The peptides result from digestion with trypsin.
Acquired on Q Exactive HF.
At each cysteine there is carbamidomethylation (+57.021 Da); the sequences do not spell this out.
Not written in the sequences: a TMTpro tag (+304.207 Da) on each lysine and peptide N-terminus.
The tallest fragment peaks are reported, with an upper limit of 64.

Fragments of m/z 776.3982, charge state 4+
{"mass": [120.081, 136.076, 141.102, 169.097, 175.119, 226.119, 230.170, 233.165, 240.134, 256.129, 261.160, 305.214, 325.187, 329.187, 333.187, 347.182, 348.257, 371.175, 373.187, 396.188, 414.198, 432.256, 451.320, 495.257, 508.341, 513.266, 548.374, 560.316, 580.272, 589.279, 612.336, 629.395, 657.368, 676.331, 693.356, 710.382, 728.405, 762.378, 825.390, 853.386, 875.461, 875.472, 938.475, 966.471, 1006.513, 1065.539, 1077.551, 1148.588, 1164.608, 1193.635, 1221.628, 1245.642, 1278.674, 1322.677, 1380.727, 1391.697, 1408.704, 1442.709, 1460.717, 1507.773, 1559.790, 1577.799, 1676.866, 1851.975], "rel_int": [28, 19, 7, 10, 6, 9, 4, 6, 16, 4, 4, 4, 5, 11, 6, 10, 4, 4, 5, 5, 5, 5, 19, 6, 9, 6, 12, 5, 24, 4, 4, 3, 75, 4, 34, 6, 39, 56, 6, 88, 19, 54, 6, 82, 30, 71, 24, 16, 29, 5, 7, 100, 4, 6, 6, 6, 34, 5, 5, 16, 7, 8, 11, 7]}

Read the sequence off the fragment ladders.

The precursor at m/z 776.3982 with charge 4+ has a neutral mass of 3101.564 Da.

The y ions, taken from the C-terminus, build up from water plus a proton (19.018):
y1 175.119: +156.101 = R
y3 333.187: +158.068 = a gap, perhaps A + S, or G + T
y4 432.256: +99.069 = V
y5 560.316: +128.060 = Q
y6 657.368: +97.052 = P
y7 728.405: +71.037 = A
y8 875.472: +147.067 = F
y9 1006.513: +131.041 = M
y10 1077.551: +71.038 = A
y11 1148.588: +71.037 = A
y12 1245.642: +97.054 = P
y13 1408.704: +163.062 = Y
y14 1507.773: +99.069 = V
Remainder from the last y ion to MH+: 1594.80 = a stretch of undetermined residues

The b ladder begins at 1.007 (a proton) and is read from the N-terminus:
b2 580.272: +579.265 = a gap, perhaps C(+57.02) + D, after taking off the terminal +304.21
b3 693.356: +113.084 = L/I
b4 853.386: +160.030 = C(+57.02)
b5 966.471: +113.085 = L/I
b6 1065.539: +99.068 = V
b7 1164.608: +99.069 = V
b8 1221.628: +57.020 = G
b9 1322.677: +101.049 = T

Given the precursor mass, the b ion at 1322.677 and the y ion at 1507.773 break bonds that are 273.13 apart: a gap, perhaps C(+57.02) + L/I, or S + W

Combined: {579.265}LCLVVGT{273.13}VYPAAMFAPQV{158.068}R. These steps give only the mass of each gap. L = Leu or Ile.

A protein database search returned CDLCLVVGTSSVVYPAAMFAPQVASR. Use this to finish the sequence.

579.265: [TMTpro]-C[Carbamidomethyl]D, 579.265 by calculation
273.13: SSV, 273.132 by calculation
158.068: AS, 158.069 by calculation
Its calculated mass is 3101.567 Da, and the precursor gives 3101.564.

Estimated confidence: 0.99
What each peak is: 120.081 imm(F), 136.076 imm(Y), 141.102 internal PA-CO, 169.097 internal PA, 175.119 y1, 226.119 internal PQ, 240.134 internal PAA, 305.214 tag ion, 325.187 internal PQV, 329.187 y6 2+, 333.187 y3, 371.175 internal PAAM, 373.187 internal CLV, 432.256 y4, 560.316 y5, 580.272 b2, 589.279 internal PAAMFA, 657.368 y6, 693.356 b3, 728.405 y7, 825.390 a4, 853.386 b4, 875.472 y8, 938.475 a5, 966.471 b5, 1006.513 y9, 1065.539 b6, 1077.551 y10, 1148.588 y11, 1164.608 b7, 1193.635 a8, 1221.628 b8, 1245.642 y12, 1322.677 b9, 1391.697 b10-H2O, 1408.704 y13, 1507.773 y14, 1577.799 b12-H2O, 1676.866 b13-H2O